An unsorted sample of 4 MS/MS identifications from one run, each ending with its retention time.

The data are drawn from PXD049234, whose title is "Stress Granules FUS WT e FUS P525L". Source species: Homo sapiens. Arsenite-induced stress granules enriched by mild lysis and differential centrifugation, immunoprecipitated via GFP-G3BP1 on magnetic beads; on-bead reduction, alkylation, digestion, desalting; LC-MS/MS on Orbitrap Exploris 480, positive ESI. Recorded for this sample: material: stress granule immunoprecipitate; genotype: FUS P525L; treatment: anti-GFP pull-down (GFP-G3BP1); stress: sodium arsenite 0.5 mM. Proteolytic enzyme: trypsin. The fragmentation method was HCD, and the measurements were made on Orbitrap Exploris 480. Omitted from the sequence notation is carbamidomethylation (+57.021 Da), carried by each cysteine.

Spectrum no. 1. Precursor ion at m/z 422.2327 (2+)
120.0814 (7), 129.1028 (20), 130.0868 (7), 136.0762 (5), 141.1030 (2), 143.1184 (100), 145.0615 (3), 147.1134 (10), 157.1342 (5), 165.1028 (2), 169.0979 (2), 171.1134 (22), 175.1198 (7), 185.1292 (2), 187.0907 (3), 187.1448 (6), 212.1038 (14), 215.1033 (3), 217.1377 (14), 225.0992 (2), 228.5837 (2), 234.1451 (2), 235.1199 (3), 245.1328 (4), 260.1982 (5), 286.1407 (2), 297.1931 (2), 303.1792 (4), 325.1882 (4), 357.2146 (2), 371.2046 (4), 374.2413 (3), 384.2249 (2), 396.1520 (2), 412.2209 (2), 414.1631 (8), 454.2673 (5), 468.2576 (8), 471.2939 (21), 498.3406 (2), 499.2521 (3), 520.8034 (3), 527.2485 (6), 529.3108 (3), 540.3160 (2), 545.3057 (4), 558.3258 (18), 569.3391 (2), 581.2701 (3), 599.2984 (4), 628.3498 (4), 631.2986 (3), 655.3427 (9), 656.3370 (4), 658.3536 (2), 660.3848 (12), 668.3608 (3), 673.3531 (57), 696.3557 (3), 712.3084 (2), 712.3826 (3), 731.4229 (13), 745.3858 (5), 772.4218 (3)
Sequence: AVDSPNIK (almost certain)
Fragment ions:
120.0814 7 none
129.1028 20 y1-H2O
130.0868 7 y1-NH3
136.0762 5 none
141.1030 2 none
143.1184 100 a2
145.0615 3 none
147.1134 10 y1
157.1342 5 none
165.1028 2 none
169.0979 2 none
171.1134 22 b2
175.1198 7 none
185.1292 2 none
187.0907 3 none
187.1448 6 none
212.1038 14 internal PN
215.1033 3 internal VD
217.1377 14 none
225.0992 2 none
228.5837 2 none
234.1451 2 none
235.1199 3 none
245.1328 4 none
260.1982 5 y2
286.1407 2 b3
297.1931 2 none
303.1792 4 none
325.1882 4 internal PNI
357.2146 2 y3-NH3
371.2046 4 none
374.2413 3 y3
384.2249 2 none
396.1520 2 none
412.2209 2 internal SPNI
414.1631 8 internal DSPN
454.2673 5 y4-NH3
468.2576 8 none
471.2939 21 y4
498.3406 2 none
499.2521 3 none
520.8034 3 none
527.2485 6 none
529.3108 3 none
540.3160 2 y5-H2O
545.3057 4 none
558.3258 18 y5
569.3391 2 none
581.2701 3 none
599.2984 4 none
628.3498 4 none
631.2986 3 none
655.3427 9 y6-H2O
656.3370 4 none
658.3536 2 none
660.3848 12 none
668.3608 3 none
673.3531 57 y6
696.3557 3 none
712.3084 2 none
712.3826 3 none
731.4229 13 none
745.3858 5 none
772.4218 3 y7
tR = 16.1 min

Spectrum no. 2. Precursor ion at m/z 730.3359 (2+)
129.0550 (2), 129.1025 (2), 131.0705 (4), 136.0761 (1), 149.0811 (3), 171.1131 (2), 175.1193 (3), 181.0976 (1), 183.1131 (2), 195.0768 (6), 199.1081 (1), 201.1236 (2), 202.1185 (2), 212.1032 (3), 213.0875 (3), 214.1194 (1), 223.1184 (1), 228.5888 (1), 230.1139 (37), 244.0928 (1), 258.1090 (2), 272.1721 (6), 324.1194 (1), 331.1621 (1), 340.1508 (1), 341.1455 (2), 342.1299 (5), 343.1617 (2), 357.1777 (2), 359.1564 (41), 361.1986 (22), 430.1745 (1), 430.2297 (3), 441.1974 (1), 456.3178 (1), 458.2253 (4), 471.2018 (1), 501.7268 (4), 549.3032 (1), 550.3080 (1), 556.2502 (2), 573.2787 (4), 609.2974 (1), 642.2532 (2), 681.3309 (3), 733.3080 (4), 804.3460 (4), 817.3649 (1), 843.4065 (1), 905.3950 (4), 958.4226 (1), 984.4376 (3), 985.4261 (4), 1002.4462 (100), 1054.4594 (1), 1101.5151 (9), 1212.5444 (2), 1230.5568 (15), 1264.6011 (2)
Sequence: TQEVPTACPDWR (almost certain)
Fragment ions:
129.0550 2 none
129.1025 2 none
131.0705 4 none
136.0761 1 none
149.0811 3 none
171.1131 2 internal PT-CO
175.1193 3 y1
181.0976 1 internal PT-H2O
183.1131 2 none
195.0768 6 none
199.1081 1 internal PT
201.1236 2 none
202.1185 2 a2
212.1032 3 b2-H2O
213.0875 3 b2-NH3
214.1194 1 none
223.1184 1 none
228.5888 1 none
230.1139 37 b2
244.0928 1 none
258.1090 2 internal QE
272.1721 6 none
324.1194 1 none
331.1621 1 a3
340.1508 1 none
341.1455 2 b3-H2O
342.1299 5 b3-NH3
343.1617 2 none
357.1777 2 internal QEV
359.1564 41 b3
361.1986 22 y2
430.1745 1 internal PTAC
430.2297 3 a4
441.1974 1 b4-NH3
456.3178 1 none
458.2253 4 b4
471.2018 1 none
501.7268 4 y8++
549.3032 1 none
550.3080 1 none
556.2502 2 y4-NH3
573.2787 4 y4
609.2974 1 none
642.2532 2 internal PTACPD
681.3309 3 none
733.3080 4 y5
804.3460 4 y6
817.3649 1 none
843.4065 1 none
905.3950 4 y7
958.4226 1 none
984.4376 3 b9
985.4261 4 y8-NH3
1002.4462 100 y8
1054.4594 1 none
1101.5151 9 y9
1212.5444 2 y10-H2O
1230.5568 15 y10
1264.6011 2 none
tR = 23.4 min

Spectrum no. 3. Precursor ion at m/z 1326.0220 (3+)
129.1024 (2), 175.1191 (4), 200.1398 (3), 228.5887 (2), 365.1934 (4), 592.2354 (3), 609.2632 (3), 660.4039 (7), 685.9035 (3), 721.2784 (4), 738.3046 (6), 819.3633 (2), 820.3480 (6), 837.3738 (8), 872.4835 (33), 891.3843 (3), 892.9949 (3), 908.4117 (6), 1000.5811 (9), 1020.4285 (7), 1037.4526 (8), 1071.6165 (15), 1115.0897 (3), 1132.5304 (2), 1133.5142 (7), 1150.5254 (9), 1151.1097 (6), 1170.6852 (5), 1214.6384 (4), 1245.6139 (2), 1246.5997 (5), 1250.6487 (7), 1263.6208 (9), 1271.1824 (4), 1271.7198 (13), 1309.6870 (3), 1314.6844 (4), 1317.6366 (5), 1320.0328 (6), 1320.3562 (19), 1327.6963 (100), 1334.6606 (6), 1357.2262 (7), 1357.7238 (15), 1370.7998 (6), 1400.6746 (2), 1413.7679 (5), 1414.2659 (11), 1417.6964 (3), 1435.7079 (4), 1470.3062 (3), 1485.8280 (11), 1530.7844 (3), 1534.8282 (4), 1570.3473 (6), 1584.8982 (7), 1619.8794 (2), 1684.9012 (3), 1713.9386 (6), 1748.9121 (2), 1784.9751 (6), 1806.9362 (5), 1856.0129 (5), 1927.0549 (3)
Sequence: QVHDEEVAELLATLQASSQAAAEVDVTVAKPDLTSALR (almost certain)
Fragment ions:
129.1024 2 none
175.1191 4 y1
200.1398 3 a2
228.5887 2 none
365.1934 4 b3
592.2354 3 b5-NH3
609.2632 3 b5
660.4039 7 y6
685.9035 3 y13++
721.2784 4 b6-NH3
738.3046 6 b6
819.3633 2 b7-H2O
820.3480 6 b7-NH3
837.3738 8 b7
872.4835 33 y8
891.3843 3 b8-NH3
892.9949 3 y17++
908.4117 6 b8
1000.5811 9 y9
1020.4285 7 b9-NH3
1037.4526 8 b9
1071.6165 15 y10
1115.0897 3 y22++
1132.5304 2 b10-H2O
1133.5142 7 b10-NH3
1150.5254 9 none
1151.1097 6 none
1170.6852 5 y11
1214.6384 4 y24++
1245.6139 2 b11-H2O
1246.5997 5 b11-NH3
1250.6487 7 none
1263.6208 9 b11
1271.1824 4 y25++
1271.7198 13 none
1309.6870 3 none
1314.6844 4 none
1317.6366 5 b12-NH3
1320.0328 6 none
1320.3562 19 p-NH3+++
1327.6963 100 none
1334.6606 6 b12
1357.2262 7 y27++
1357.7238 15 y27++ isotope
1370.7998 6 y13
1400.6746 2 none
1413.7679 5 y28++
1414.2659 11 y28++ isotope
1417.6964 3 b13-H2O
1435.7079 4 b13
1470.3062 3 y29++
1485.8280 11 y14
1530.7844 3 b14-H2O
1534.8282 4 y30++
1570.3473 6 y31++
1584.8982 7 y15
1619.8794 2 y32++
1684.9012 3 none
1713.9386 6 y16
1748.9121 2 y34++
1784.9751 6 y17
1806.9362 5 none
1856.0129 5 y18
1927.0549 3 y19
tR = 44.0 min

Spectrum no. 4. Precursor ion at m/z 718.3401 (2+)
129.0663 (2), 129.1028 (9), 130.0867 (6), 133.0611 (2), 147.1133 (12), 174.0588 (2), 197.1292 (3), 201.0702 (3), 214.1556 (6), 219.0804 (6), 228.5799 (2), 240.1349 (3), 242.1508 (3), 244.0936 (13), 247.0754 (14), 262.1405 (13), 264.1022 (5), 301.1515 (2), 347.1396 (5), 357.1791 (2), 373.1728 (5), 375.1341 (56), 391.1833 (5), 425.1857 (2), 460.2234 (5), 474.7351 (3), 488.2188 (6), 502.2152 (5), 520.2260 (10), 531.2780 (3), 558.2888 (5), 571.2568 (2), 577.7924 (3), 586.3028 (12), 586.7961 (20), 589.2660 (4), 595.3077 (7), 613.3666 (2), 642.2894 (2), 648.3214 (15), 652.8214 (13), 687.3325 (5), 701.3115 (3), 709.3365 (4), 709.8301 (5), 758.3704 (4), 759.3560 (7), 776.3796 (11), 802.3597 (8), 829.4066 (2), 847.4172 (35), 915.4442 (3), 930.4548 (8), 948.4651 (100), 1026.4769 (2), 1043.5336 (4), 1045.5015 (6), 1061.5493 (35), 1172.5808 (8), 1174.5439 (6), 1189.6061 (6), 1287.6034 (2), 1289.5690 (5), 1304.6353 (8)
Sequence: MDQITAQKEEDK (almost certain)
Fragment ions:
129.0663 2 none
129.1028 9 y1-H2O
130.0867 6 y1-NH3
133.0611 2 none
147.1133 12 y1
174.0588 2 none
197.1292 3 none
201.0702 3 none
214.1556 6 internal QI-CO
219.0804 6 a2
228.5799 2 none
240.1349 3 none
242.1508 3 internal QI
244.0936 13 internal DQ
247.0754 14 b2
262.1405 13 y2
264.1022 5 none
301.1515 2 internal TAQ
347.1396 5 a3
357.1791 2 internal DQI
373.1728 5 y3-H2O
375.1341 56 b3
391.1833 5 y3
425.1857 2 none
460.2234 5 a4
474.7351 3 y8++
488.2188 6 b4
502.2152 5 y4-H2O
520.2260 10 y4
531.2780 3 y9++
558.2888 5 none
571.2568 2 b5-H2O
577.7924 3 none
586.3028 12 y10-H2O++
586.7961 20 y10-NH3++
589.2660 4 b5
595.3077 7 y10++
613.3666 2 none
642.2894 2 b6-H2O
648.3214 15 y5
652.8214 13 y11++
687.3325 5 none
701.3115 3 none
709.3365 4 p-H2O++
709.8301 5 p-NH3++
758.3704 4 y6-H2O
759.3560 7 y6-NH3
776.3796 11 y6
802.3597 8 none
829.4066 2 y7-H2O
847.4172 35 y7
915.4442 3 none
930.4548 8 y8-H2O
948.4651 100 y8
1026.4769 2 none
1043.5336 4 y9-H2O
1045.5015 6 b9
1061.5493 35 y9
1172.5808 8 y10-NH3
1174.5439 6 b10
1189.6061 6 y10
1287.6034 2 y11-NH3
1289.5690 5 b11
1304.6353 8 y11
tR = 14.9 min